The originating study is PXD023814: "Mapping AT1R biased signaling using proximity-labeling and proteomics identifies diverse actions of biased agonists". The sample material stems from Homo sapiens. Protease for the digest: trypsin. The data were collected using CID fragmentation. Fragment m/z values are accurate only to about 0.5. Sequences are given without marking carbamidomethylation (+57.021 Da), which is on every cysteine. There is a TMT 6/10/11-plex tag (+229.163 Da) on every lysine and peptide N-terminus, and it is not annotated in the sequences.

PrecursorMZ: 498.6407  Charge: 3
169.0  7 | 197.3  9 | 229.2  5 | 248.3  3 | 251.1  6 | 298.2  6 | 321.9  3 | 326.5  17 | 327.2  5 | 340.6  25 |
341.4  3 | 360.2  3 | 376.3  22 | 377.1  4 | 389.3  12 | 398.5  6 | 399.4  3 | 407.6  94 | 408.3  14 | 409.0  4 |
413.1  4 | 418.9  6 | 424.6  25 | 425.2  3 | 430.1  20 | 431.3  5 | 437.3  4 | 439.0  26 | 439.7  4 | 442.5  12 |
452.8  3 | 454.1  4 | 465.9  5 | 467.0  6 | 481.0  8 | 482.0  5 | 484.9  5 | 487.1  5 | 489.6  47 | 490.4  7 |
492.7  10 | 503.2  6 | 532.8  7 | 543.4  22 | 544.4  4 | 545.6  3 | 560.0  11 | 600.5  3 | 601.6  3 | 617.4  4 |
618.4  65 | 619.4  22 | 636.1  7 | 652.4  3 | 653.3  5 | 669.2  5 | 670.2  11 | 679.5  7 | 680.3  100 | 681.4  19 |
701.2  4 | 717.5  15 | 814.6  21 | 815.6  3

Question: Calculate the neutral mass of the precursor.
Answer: Taking the proton mass 1.00728 off the m/z and then multiplying by 3 gives 1492.900 Da.

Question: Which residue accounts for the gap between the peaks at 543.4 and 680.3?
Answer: The difference is 136.9, which corresponds to histidine (H), residue mass 137.1.

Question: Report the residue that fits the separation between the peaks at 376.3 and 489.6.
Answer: Gap of 113.3 observed, consistent with residue mass 113.1 for leucine or isoleucine (L/I).

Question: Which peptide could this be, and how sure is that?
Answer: AELHPVELK, confident, 99%

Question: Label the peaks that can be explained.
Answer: 340.6 [b_4^2] | 376.3 [y_1] | 377.1 [y_1 13C] | 389.3 [b_5^2] | 407.6 [y_5^2] | 430.1 [b_2 or b_6-H2O^2] | 439.0 [b_6^2] | 489.6 [y_2] | 490.4 [y_2 13C] | 492.7 [parent-H2O^3] | 532.8 [y_7^2] | 543.4 [b_3] | 544.4 [b_3 13C] | 560.0 [b_8^2] | 618.4 [y_3] | 619.4 [y_3 13C] | 680.3 [b_4] | 681.4 [b_4 13C] | 717.5 [y_4] | 814.6 [y_5] | 815.6 [y_5 13C]

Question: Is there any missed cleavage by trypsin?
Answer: There are none.

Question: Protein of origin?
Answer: Protein PRRC2A (PRRC2A, P48634), residues 2048 to 2056.